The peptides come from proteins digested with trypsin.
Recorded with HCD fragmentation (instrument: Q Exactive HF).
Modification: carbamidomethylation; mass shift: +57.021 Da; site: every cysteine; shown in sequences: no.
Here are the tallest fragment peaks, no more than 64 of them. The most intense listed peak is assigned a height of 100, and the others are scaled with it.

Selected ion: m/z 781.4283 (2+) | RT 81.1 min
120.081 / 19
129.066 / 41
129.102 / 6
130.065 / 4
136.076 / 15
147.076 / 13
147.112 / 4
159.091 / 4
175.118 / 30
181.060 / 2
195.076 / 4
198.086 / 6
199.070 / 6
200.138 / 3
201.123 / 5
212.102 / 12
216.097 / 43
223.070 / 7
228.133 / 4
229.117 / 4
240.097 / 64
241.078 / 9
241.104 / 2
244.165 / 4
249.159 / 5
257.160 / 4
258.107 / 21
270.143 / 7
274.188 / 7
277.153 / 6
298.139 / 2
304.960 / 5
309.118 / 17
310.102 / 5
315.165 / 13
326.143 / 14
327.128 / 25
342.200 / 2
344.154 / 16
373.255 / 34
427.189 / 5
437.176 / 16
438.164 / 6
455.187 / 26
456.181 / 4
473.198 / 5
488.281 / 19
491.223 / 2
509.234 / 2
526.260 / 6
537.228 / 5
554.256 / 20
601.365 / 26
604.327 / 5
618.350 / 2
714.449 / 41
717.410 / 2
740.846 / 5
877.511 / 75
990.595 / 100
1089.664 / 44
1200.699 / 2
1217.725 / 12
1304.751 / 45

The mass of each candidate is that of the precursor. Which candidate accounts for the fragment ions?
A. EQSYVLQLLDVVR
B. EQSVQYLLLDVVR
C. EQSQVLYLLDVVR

The answer is C.

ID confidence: very high, 99%
Annotated peaks: 175.118 y1; 274.188 y2; 373.255 y3; 488.281 y4; 601.365 y5; 714.449 y6; 877.511 y7; 990.595 y8; 1089.664 y9; 1217.725 y10; 1304.751 y11; 258.107 b2; 473.198 b4; 257.160 y2-NH3; 1200.699 y10-NH3; 240.097 b2-H2O; 241.078 b2-NH3; 327.128 b3-H2O; 455.187 b4-H2O; 554.256 b5-H2O; 198.086 int QS-H2O; 200.138 int QV-CO; 201.123 int LD-CO; 216.097 int QS; 228.133 int QV; 229.117 int LD; 249.159 int LY-CO; 277.153 int LY; 315.165 int SQV; 326.143 int QSQ-H2O; 342.200 int LLD; 344.154 int QSQ; 136.076 immonium Y